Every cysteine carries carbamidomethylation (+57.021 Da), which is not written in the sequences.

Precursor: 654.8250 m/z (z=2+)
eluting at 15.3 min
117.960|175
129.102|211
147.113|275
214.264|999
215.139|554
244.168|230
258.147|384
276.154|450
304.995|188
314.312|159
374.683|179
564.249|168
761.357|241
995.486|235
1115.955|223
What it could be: {"EIAPHAAEVDEK": 0.90}
PTMs: none | Error: -0.2 ppm | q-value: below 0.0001 | Source protein: Probable acyl-CoA dehydrogenase FadE25 (fadE25, P9WQG1) | Position in protein: 33-44 | Neutral mass: 1307.635 Da | Residues the ladder does not order: E1-A3, P4-H5, A6-D10
Marked peaks: [(129.102, "y1-H2O"), (147.113, "y1"), (215.139, "a2"), (258.147, "y2-H2O"), (276.154, "y2"), (761.357, "y7"), (995.486, "y9")]

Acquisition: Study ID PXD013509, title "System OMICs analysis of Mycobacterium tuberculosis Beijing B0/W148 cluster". Organism: Mycobacterium tuberculosis. Cells grown statically in Middlebrook 7H9 with OADC, bead-beating lysis, SDS/DTT, 1D SDS-PAGE, in-gel trypsin digestion (fractionated or total load), C18 cleanup; nano-LC C18 with Q Exactive HF, data-dependent top-25 HCD. Conditions of this sample: material: cells; medium: Middlebrook 7H9 with OADC; extract: whole-cell lysate, in-gel trypsin digest. Proteolysis was carried out with trypsin.